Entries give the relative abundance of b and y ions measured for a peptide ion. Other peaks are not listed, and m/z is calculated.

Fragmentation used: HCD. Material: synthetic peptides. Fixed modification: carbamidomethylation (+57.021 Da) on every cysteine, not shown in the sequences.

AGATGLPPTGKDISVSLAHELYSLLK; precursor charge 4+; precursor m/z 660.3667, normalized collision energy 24
129.0659 | 8 (b2) / 200.1030 | 10 (b3) / 301.1506 | 13 (b4) / 358.1721 | 4 (b5) / 471.2562 | 10 (b6) / 637.3611 | 3 (y11++) / 691.0527 | 1 (y19+++) / 723.4036 | 100 (y20+++) / 730.4114 | 4 (y13++) / 761.0983 | 13 (y21+++) /
780.1054 | 60 (y22+++) / 783.4303 | 3 (b17++) / 793.7567 | 6 (b24+++) / 813.7880 | 42 (y23+++) / 818.9489 | 3 (b18++) / 831.4514 | 1 (b25+++) / 837.4670 | 9 (y24+++) / 844.4669 | 3 (y15++) / 856.4742 | 9 (y25+++) / 865.5029 | 3 (y7) /
1002.5618 | 1 (y8) / 1036.0753 | 3 (y19++) / 1084.6017 | 4 (y20++)

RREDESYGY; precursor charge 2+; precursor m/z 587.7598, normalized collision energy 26
182.0812 | 33 (y1) / 239.1026 | 45 (y2) / 279.1432 | 50 (b4++) / 313.2095 | 22 (b2) / 343.6645 | 53 (b5++) / 387.1805 | 18 (b6++) / 402.1660 | 19 (y3) / 468.7121 | 46 (b7++) / 489.1980 | 12 (y4) / 497.2229 | 56 (b8++) /
557.2791 | 100 (b4) / 618.2406 | 43 (y5)

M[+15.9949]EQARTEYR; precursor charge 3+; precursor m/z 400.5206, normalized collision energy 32
175.1190 | 46 (y1) / 338.1823 | 100 (y2) / 362.6905 | 16 (y5++) / 398.2090 | 71 (y6++) / 462.2383 | 66 (y7++) / 467.2249 | 43 (y3) / 526.7596 | 46 (y8++) / 568.2725 | 36 (y4)

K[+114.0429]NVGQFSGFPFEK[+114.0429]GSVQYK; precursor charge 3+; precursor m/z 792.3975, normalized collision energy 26
147.1128 | 6 (y1) / 310.1761 | 11 (y2) / 357.1881 | 6 (b2) / 438.2347 | 7 (y3) / 456.2565 | 12 (b3) / 462.2509 | 3 (y7++) / 466.7329 | 2 (b8++) / 513.2780 | 2 (b4) / 526.7722 | 6 (y8++) / 537.3031 | 3 (y4) /
540.2671 | 3 (b9++) / 588.7935 | 1 (b10++) / 600.3064 | 3 (y9++) / 624.3351 | 6 (y5) / 641.3365 | 9 (b5) / 648.8328 | 100 (y10++) / 681.3566 | 26 (y6) / 722.3670 | 9 (y11++) / 750.8777 | 5 (y12++) / 788.4050 | 7 (b6) /
794.3937 | 5 (y13++) / 847.9179 | 4 (b13++) / 867.9279 | 7 (y14++) / 875.4370 | 4 (b7) / 876.4286 | 3 (b14++) / 919.9446 | 2 (b15++) / 923.4945 | 13 (y7) / 932.4584 | 20 (b8) / 960.4680 | 18 (y16++) / 1010.0021 | 15 (y17++) /
1033.5082 | 3 (b17++) / 1052.5371 | 12 (y8) / 1067.0237 | 2 (y18++) / 1079.5269 | 35 (b9) / 1115.0398 | 2 (b18++) / 1199.6055 | 9 (y9) / 1296.6583 | 38 (y10) / 1323.6481 | 4 (b11) / 1452.6907 | 2 (b12)

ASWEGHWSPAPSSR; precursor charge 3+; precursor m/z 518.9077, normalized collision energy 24
159.0764 | 20 (b2) / 223.6215 | 28 (y4++) / 307.6665 | 25 (y6++) / 345.1557 | 2 (b3) / 349.1830 | 5 (y3) / 351.1825 | 2 (y7++) / 446.2358 | 99 (y4) / 471.1987 | 6 (b8++) / 474.1983 | 3 (b4) / 512.7516 | 5 (y9++) /
517.2729 | 11 (y5) / 519.7250 | 10 (b9++) / 541.2623 | 29 (y10++) / 555.2436 | 10 (b10++) / 605.7836 | 42 (y11++) / 614.3256 | 52 (y6) / 668.2787 | 4 (b6) / 690.8020 | 3 (b13++) / 698.8233 | 100 (y12++) / 701.3577 | 14 (y7) /
742.3393 | 31 (y13++) / 854.3580 | 2 (b7) / 887.4370 | 8 (y8) / 941.3900 | 21 (b8) / 1038.4427 | 2 (b9) / 1081.5173 | 1 (y10) / 1109.4799 | 8 (b10)

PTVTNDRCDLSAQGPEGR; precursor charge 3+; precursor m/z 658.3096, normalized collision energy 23
175.1190 | 2 (y1) / 181.0951 | 8 (y3++) / 199.1077 | 27 (b2) / 229.6215 | 1 (y4++) / 232.1404 | 10 (y2) / 298.1761 | 10 (b3) / 322.1616 | 6 (y6++) / 357.6801 | 4 (y7++) / 392.7010 | 1 (b7++) / 399.2238 | 6 (b4) /
401.1961 | 4 (y8++) / 458.2358 | 17 (y4) / 515.2573 | 53 (y5) / 530.2299 | 31 (b9++) / 586.7719 | 30 (b10++) / 628.2937 | 4 (b6) / 630.2879 | 29 (b11++) / 643.3158 | 40 (y6) / 665.8065 | 23 (b12++) / 673.3175 | 11 (y12++) /
714.3529 | 20 (y7) / 729.8357 | 44 (b13++) / 730.8310 | 12 (y13++) / 758.3464 | 17 (b14++) / 787.8524 | 24 (y14++) / 801.3849 | 24 (y8) / 838.3763 | 74 (y15++) / 871.3941 | 11 (b16++) / 887.9105 | 100 (y16++) / 914.4690 | 10 (y9) /
938.4343 | 59 (y17++) / 944.4254 | 6 (b8) / 1172.5365 | 4 (b10) / 1259.5685 | 1 (b11) / 1330.6056 | 4 (b12)

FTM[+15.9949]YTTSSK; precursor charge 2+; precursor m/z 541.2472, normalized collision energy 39
147.1128 | 30 (y1) / 234.1448 | 45 (y2) / 249.1234 | 19 (b2) / 321.1768 | 58 (y3) / 396.1588 | 6 (b3) / 422.2245 | 62 (y4) / 467.7130 | 2 (y8++) / 523.2722 | 69 (y5) / 686.3356 | 100 (y6) / 833.3710 | 25 (y7) /
934.4186 | 10 (y8)

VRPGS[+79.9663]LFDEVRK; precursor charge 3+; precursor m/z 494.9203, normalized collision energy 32
147.1128 | 11 (y1) / 201.6448 | 2 (y3++) / 256.1768 | 12 (b2) / 266.1661 | 6 (y4++) / 303.2139 | 5 (y2) / 323.6796 | 13 (y5++) / 397.2138 | 13 (y6++) / 402.2823 | 23 (y3) / 410.2510 | 2 (b4) / 453.7558 | 1 (y7++) /
531.3250 | 32 (y4) / 646.3519 | 100 (y5) / 690.3334 | 2 (b6) / 793.4203 | 25 (y6)

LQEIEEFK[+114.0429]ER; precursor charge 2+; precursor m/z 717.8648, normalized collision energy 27
175.1190 | 7 (y1) / 242.1499 | 56 (b2) / 304.1616 | 8 (y2) / 371.1925 | 45 (b3) / 484.2766 | 7 (b4) / 546.2994 | 12 (y3) / 613.3192 | 5 (b5) / 661.3228 | 11 (y9++) / 693.3679 | 23 (y4) / 822.4105 | 28 (y5) /
889.4302 | 3 (b7) / 951.4531 | 67 (y6) / 1064.5371 | 48 (y7) / 1193.5797 | 100 (y8) / 1260.6107 | 4 (b9)

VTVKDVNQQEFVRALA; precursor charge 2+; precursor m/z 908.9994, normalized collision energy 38
201.1234 | 100 (b2) / 203.1390 | 3 (y2) / 274.1761 | 2 (y3) / 300.1918 | 3 (b3) / 428.2867 | 8 (b4) / 430.2773 | 58 (y4) / 529.3456 | 25 (y5) / 543.3137 | 63 (b5) / 571.2960 | 2 (b10++) / 642.3821 | 12 (b6) /
644.8303 | 3 (b11++) / 676.4141 | 52 (y6) / 756.4250 | 3 (b7) / 759.4072 | 16 (y13++) / 772.4150 | 2 (b13++) / 805.4567 | 36 (y7) / 808.9414 | 2 (y14++) / 859.4652 | 2 (y15++) / 933.5153 | 42 (y8) / 1061.5739 | 32 (y9) /
1141.5848 | 6 (b10) / 1175.6167 | 89 (y10) / 1274.6852 | 63 (y11) / 1288.6532 | 2 (b11) / 1389.7122 | 92 (y12) / 1517.8070 | 28 (y13) / 1616.8755 | 9 (y14)

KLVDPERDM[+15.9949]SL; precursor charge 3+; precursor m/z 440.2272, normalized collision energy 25
132.1019 | 22 (y1) / 219.1339 | 12 (y2) / 228.6445 | 1 (b4++) / 242.1863 | 4 (b2) / 341.2547 | 5 (b3) / 419.7427 | 4 (b7++) / 432.2000 | 7 (y7++) / 456.2816 | 35 (b4) / 477.2562 | 17 (b8++) / 550.7739 | 44 (b9++) /
594.2899 | 100 (b10++) / 637.2974 | 6 (y5) / 766.3400 | 2 (y6)

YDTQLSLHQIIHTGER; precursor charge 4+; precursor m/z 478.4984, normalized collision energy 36
175.1190 | 39 (y1) / 279.0975 | 33 (b2) / 300.1484 | 27 (y5++) / 356.6905 | 2 (y6++) / 361.1830 | 38 (y3) / 364.1966 | 9 (y9+++) / 380.1452 | 2 (b3) / 413.2325 | 2 (y7++) / 430.9019 | 3 (y11+++) / 462.2307 | 78 (y4) /
477.2618 | 10 (y8++) / 545.7913 | 81 (y9++) / 599.2896 | 100 (y5) / 602.3333 | 11 (y10++) / 645.8493 | 32 (y11++) / 702.3913 | 27 (y12++) / 712.3737 | 95 (y6) / 825.4577 | 87 (y7) / 953.5163 | 90 (y8) / 1090.5752 | 22 (y9)